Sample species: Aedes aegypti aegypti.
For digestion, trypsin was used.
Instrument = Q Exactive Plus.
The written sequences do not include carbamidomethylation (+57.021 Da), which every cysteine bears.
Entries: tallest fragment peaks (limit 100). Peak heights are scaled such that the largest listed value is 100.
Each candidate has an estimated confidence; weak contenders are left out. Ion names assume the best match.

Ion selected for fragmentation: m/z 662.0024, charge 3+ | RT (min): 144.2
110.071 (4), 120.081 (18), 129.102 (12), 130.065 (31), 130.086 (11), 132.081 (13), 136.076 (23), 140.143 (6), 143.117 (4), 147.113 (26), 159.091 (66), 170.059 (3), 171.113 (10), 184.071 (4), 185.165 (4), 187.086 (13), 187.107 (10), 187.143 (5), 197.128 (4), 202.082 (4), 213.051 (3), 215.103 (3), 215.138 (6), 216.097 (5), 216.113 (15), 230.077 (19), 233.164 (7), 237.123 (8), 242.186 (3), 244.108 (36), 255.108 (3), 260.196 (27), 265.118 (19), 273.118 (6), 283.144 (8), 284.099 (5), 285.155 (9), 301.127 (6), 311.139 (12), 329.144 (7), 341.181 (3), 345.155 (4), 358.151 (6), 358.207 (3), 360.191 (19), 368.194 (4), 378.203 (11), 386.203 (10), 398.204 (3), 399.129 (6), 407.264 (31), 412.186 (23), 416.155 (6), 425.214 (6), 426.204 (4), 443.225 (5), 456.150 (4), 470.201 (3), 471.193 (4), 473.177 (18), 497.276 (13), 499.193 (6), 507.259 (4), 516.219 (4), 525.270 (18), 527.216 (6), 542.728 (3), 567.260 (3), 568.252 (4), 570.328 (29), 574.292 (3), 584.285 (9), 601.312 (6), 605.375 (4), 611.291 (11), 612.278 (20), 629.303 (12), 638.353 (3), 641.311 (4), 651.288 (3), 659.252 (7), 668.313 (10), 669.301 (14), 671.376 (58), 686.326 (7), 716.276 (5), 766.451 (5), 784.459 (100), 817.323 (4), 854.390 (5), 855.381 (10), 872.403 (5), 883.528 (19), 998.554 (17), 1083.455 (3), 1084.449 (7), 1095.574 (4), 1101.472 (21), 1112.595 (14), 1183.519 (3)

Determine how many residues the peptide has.
Peptide length = 17 residues.

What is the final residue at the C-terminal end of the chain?
Lysine, symbol K.

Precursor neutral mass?
Evaluating 3 × (m/z − 1.00728) gives 1982.985 Da.

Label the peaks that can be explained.
  147.113 y1
  260.196 y2
  407.264 y3
  570.328 y4
  671.376 y5
  784.459 y6
  883.528 y7
  998.554 y8
  1112.595 y9
  171.113 b2
  285.155 b3
  386.203 b4
  443.225 b5
  629.303 b6
  686.326 b7
  872.403 b8
  1101.472 b10
  129.102 y1-H2O
  130.086 y1-NH3
  242.186 y2-H2O
  766.451 y6-H2O
  1095.574 y9-NH3
  368.194 b4-H2O
  425.214 b5-H2O
  611.291 b6-H2O
  612.278 b6-NH3
  668.313 b7-H2O
  669.301 b7-NH3
  854.390 b8-H2O
  855.381 b8-NH3
  1083.455 b10-H2O
  1084.449 b10-NH3
  1183.519 b11-NH3
  143.117 a2
  358.207 a4
  601.312 a6
  187.107 internal DV-CO
  187.143 internal LT-CO
  197.128 internal LT-H2O
  202.082 internal ND-CO
  215.103 internal DV
  215.138 internal LT
  216.097 internal NT
  216.113 internal GW-CO
  230.077 internal ND
  237.123 internal TY-CO
  244.108 internal GW
  255.108 internal GNT-H2O
  265.118 internal TY
  273.118 internal GNT
  283.144 internal YF-CO
  301.127 internal WN
  311.139 internal YF
  329.144 internal NDV
  345.155 internal TGW
  358.151 internal GWN
  360.191 internal LTY-H2O
  378.203 internal LTY
  412.186 internal TYF
  416.155 internal WND
  473.177 internal GWND
  525.270 internal LTYF
  120.081 imm(F)
  136.076 imm(Y)
  159.091 imm(W)

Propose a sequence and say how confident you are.
LGNTGWGWNDVLTYFIK (almost certain, 99%)

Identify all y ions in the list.
y1, y2, y3, y4, y5, y6, y7, y8 and y9.

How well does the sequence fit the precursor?
Taking 662.0036 as the calculated m/z, the error equals -1.9 ppm.

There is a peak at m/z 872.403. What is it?
The signal at m/z 872.403 corresponds to b8, namely the first 8 residues (LGNTGWGW), charge 1+.